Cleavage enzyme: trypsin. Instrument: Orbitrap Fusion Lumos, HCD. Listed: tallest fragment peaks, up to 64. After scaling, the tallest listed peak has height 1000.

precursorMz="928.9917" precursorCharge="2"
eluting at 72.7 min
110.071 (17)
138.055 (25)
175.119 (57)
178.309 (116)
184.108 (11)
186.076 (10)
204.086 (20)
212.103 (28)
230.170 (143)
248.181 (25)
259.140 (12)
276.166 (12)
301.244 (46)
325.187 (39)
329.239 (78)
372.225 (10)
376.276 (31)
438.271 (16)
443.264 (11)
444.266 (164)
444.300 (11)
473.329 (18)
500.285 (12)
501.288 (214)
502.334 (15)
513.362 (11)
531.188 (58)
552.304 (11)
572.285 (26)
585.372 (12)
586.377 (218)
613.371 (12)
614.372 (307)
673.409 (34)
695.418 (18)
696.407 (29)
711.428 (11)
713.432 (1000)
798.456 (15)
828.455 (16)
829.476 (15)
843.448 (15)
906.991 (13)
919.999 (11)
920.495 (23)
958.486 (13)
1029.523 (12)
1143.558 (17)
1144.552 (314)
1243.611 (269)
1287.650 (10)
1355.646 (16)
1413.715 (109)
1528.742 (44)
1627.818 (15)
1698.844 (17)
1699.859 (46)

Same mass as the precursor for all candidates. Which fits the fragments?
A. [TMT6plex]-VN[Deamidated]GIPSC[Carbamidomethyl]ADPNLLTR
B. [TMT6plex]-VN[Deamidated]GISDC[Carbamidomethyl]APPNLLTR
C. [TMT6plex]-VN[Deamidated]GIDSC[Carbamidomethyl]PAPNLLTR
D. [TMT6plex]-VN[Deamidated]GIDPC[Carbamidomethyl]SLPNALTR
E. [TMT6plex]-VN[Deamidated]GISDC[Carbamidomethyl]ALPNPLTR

Answer: A, [TMT6plex]-VN[Deamidated]GIPSC[Carbamidomethyl]ADPNLLTR. The b and y ions that match come to 18 for A, 13 for B, 13 for C, 9 for D and 9 for E.

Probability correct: 0.99
Marked peaks: 713.432: y6, 1144.552: b9, 614.372: b4, 1243.611: y11, 586.377: a4, 501.288: b3, 444.266: b2, 230.170: tag ion, 1413.715: y13, 329.239: b1, 531.188: internal PSC[Carbamidomethyl]AD, 175.119: y1, 301.244: a1, 1528.742: y14, 325.187: internal PNL, 696.407: y6-NH3, 212.103: internal PN, 695.418: y6-H2O, 1355.646: b11, 828.455: y7, 438.271: internal PNLL, 798.456: b6, 502.334: y4, 958.486: b7, 276.166: y2, 1029.523: b8, 259.140: y2-NH3, 711.428: b5, 184.108: internal PN-CO, 372.225: y3-NH3